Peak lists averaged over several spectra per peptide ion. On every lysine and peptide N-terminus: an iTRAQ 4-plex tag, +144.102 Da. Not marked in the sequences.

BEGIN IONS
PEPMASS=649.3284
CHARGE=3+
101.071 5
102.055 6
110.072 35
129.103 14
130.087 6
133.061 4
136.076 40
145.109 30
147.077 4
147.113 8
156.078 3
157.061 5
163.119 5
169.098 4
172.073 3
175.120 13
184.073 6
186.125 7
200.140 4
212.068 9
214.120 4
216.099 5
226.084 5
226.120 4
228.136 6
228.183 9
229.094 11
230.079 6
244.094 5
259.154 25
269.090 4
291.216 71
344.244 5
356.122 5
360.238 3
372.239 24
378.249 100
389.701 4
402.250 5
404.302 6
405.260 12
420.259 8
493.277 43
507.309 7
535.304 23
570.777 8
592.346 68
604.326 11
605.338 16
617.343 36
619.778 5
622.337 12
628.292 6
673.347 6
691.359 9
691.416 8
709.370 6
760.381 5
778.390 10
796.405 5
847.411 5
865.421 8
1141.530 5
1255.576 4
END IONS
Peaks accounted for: {"291.216": "y1 +K", "378.249": "y2 +S", "493.277": "y3 +D", "592.346": "y4 +V", "691.416": "y5 +V", "259.154": "b1 +N", "372.239": "b2 +I", "535.304": "b3 +Y", "622.337": "b4 +S", "709.370": "b5 +S", "796.405": "b6 +S", "1141.530": "b10", "1255.576": "b11 +N", "360.238": "y2-H2O", "604.326": "b4-H2O", "691.359": "b5-H2O", "778.390": "b6-H2O", "865.421": "b7-H2O", "344.244": "a2", "507.309": "a3", "172.073": "GN internal", "186.125": "NV-CO internal", "214.120": "NV internal", "229.094": "NN internal", "136.076": "imm. Y", "145.109": "tag ion"}
Candidates:
1) NIYSSSSSGNNVVDSK | 99%
Mods: only the fixed ones | Formula: C75[13C]6H132N22[15N]2O31 | Monoisotopic mass: 1944.9632 Da | Residues whose order the peaks leave open: S7-N10

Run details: This one is from Plasmodium falciparum. Ions fragmented via HCD.